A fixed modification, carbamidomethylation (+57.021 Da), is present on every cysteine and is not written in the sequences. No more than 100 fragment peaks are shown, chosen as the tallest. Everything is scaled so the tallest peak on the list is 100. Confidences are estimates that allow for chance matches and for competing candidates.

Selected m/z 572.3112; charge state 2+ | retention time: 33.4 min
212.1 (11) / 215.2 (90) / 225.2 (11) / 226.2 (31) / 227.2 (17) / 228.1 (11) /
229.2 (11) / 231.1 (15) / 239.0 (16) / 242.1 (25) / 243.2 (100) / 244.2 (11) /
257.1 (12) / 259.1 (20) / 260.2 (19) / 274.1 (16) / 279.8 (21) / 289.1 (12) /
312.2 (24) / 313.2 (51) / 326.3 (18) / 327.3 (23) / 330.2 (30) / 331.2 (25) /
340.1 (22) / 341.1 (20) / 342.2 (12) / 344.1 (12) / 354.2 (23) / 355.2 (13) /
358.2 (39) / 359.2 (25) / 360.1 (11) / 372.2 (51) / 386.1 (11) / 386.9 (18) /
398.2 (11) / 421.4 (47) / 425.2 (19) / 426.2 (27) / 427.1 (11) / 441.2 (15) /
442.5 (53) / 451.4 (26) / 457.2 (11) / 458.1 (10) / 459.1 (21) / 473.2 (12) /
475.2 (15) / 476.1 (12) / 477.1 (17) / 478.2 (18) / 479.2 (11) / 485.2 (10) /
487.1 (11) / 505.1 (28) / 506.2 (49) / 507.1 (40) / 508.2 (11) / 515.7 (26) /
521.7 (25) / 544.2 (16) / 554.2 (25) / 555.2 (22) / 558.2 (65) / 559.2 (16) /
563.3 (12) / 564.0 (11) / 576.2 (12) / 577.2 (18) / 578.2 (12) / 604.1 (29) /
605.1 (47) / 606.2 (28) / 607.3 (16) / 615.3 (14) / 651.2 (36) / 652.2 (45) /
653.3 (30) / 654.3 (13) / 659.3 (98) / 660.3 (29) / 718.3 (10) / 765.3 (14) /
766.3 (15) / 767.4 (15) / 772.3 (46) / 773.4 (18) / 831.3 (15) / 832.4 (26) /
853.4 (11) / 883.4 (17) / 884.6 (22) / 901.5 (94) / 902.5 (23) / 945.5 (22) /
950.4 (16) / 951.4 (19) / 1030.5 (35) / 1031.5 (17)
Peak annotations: 215.2 = a2, 243.2 = b2, 274.1 = y2, 344.1 = a3, 354.2 = b3-H2O, 372.2 = b3, 421.4 = y3, 485.2 = b4, 558.2 = y4, 559.2 = y4 13C, 563.3 = precursor-H2O 2+, 659.3 = y5, 660.3 = y5 13C, 772.3 = y6, 773.4 = y6 13C, 901.5 = y7, 902.5 = y7 13C, 951.4 = b8-H2O, 1030.5 = y8, 1031.5 = y8 13C
Shortlist: {"LEELTHFVR": "99%"}
PTMs: none
Formula: C52H82N14O15
Calculated mass: 1142.6084 Da
Intensity explained: 34%
Bond coverage: 7 of 8
Source protein: N-acetyl-S-alkylcysteine monooxygenase (cmoO, O34846)
Species: Bacillus subtilis
Precursor neutral mass: 1142.608 Da
Residues whose order the peaks leave open: V8-R9

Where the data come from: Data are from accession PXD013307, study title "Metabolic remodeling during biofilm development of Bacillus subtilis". Derived from Bacillus subtilis subsp. subtilis NCIB 3610 = ATCC 6051 = DSM 10. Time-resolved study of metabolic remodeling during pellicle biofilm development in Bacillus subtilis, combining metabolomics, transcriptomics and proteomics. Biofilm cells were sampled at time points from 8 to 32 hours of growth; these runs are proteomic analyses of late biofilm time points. Sample details: strain: NCIB 3610; material: pellicle biofilm cells; time: 28 h. Digestion protease: trypsin. Ion dissociation was performed by HCD. Fragment m/z values are accurate only to about 0.5.